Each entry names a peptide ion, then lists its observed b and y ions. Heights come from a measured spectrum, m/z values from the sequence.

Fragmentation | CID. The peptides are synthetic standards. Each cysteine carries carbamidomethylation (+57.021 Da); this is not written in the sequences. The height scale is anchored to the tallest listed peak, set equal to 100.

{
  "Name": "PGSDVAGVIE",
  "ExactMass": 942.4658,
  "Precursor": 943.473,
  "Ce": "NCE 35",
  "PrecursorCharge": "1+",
  "peakList": [[357.1405,22,"b4"],[456.2089,14,"b5"],[488.2715,2,"y5"],[527.2460,12,"b6"],[584.2675,12,"b7"],[587.3399,3,"y6"],[683.3359,82,"b8"],[789.3989,2,"y8"],[796.4199,100,"b9"],[846.4203,1,"y9"]]
}

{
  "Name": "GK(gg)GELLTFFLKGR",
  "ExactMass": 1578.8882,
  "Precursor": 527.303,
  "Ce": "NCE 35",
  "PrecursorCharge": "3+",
  "peakList": [[232.1404,2,"y2"],[237.1634,1,"y4++"],[243.6190,3,"b4++"],[300.1666,12,"b2"],[310.6976,3,"y5++"],[357.1881,2,"b3"],[360.2354,5,"y3"],[384.2318,5,"y6++"],[407.2269,1,"b7++"],[434.7556,6,"y7++"],[473.3195,7,"y4"],[486.2307,1,"b4"],[491.2976,8,"y8++"],[547.8397,12,"y9++"],[599.3148,2,"b5"],[612.3610,9,"y10++"],[620.3879,7,"y5"],[640.8717,100,"y11++"],[712.3988,3,"b6"],[761.9407,1,"y12++"],[767.4563,3,"y6"],[813.4465,2,"b7"],[868.5040,4,"y7"],[960.5149,1,"b8"]]
}

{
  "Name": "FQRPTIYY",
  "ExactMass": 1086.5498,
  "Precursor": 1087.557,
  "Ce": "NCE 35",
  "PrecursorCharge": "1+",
  "peakList": [[345.1445,3,"y2"],[432.2354,96,"b3"],[458.2286,2,"y3"],[630.3358,14,"b5"],[656.3290,30,"y5"],[743.4199,27,"b6"],[812.4301,26,"y6"],[906.4832,100,"b7"],[940.4887,8,"y7"]]
}

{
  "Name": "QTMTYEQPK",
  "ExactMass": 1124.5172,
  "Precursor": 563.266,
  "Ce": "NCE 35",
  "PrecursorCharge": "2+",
  "peakList": [[230.1135,9,"b2"],[244.1656,27,"y2"],[372.2242,36,"y3"],[448.7128,27,"y7++"],[501.2667,91,"y4"],[664.3301,100,"y5"],[765.3777,55,"y6"],[896.4182,36,"y7"]]
}

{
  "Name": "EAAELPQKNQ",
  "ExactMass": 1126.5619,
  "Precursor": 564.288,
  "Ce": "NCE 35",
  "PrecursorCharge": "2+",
  "peakList": [[201.0870,8,"b2"],[261.1194,5,"y2"],[272.1241,5,"b3"],[389.2143,8,"y3"],[401.1667,8,"b4"],[434.2322,1,"b8++"],[464.2484,4,"y8++"],[491.2536,8,"b9++"],[499.7669,19,"y9++"],[514.2507,38,"b5"],[517.2729,3,"y4"],[611.3035,2,"b6"],[614.3256,100,"y5"],[727.4097,15,"y6"],[739.3621,4,"b7"],[856.4523,5,"y7"],[867.4570,7,"b8"],[927.4894,2,"y8"],[981.5000,10,"b9"]]
}

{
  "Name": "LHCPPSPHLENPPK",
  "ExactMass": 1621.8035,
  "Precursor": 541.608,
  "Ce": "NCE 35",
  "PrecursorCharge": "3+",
  "peakList": [[244.1656,1,"y2"],[251.1503,32,"b2"],[341.2183,6,"y3"],[411.1809,20,"b3"],[417.7271,2,"y7++"],[455.2613,4,"y4"],[463.7187,5,"b8++"],[466.2534,7,"y8++"],[509.7694,2,"y9++"],[520.2607,3,"b9++"],[558.2958,6,"y10++"],[584.3038,4,"y5"],[606.8222,38,"y11++"],[641.8035,6,"b11++"],[686.8375,100,"y12++"],[690.3299,1,"b12++"],[692.3185,2,"b6"],[697.3879,6,"y6"],[738.8563,2,"b13++"],[755.3670,3,"y13++"],[834.4468,2,"y7"],[931.4996,3,"y8"],[1115.5844,3,"y10"]]
}

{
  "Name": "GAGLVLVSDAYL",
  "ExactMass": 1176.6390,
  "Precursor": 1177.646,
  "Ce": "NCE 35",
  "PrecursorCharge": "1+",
  "peakList": [[398.2398,1,"b5"],[511.3239,4,"b6"],[610.3923,15,"b7"],[667.3297,3,"y6"],[697.4243,3,"b8"],[780.4138,7,"y7"],[812.4512,7,"b9"],[879.4822,2,"y8"],[883.4883,55,"b10"],[1046.5516,100,"b11"]]
}

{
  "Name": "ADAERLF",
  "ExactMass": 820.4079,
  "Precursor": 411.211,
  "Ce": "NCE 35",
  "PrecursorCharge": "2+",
  "peakList": [[166.0863,21,"y1"],[187.0713,36,"b2"],[258.1085,10,"b3"],[279.1703,6,"y2"],[318.1792,18,"y5++"],[328.6718,4,"b6++"],[375.6927,6,"y6++"],[387.1510,6,"b4"],[435.2714,29,"y3"],[543.2521,6,"b5"],[564.3140,25,"y4"],[635.3511,100,"y5"],[656.3362,32,"b6"],[750.3781,7,"y6"]]
}

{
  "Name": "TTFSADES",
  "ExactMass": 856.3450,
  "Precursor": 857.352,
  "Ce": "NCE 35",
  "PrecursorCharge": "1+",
  "peakList": [[350.1194,1,"y3"],[421.1565,9,"y4"],[437.2031,5,"b4"],[508.1885,26,"y5"],[623.2672,44,"b6"],[655.2570,32,"y6"],[752.3098,100,"b7"]]
}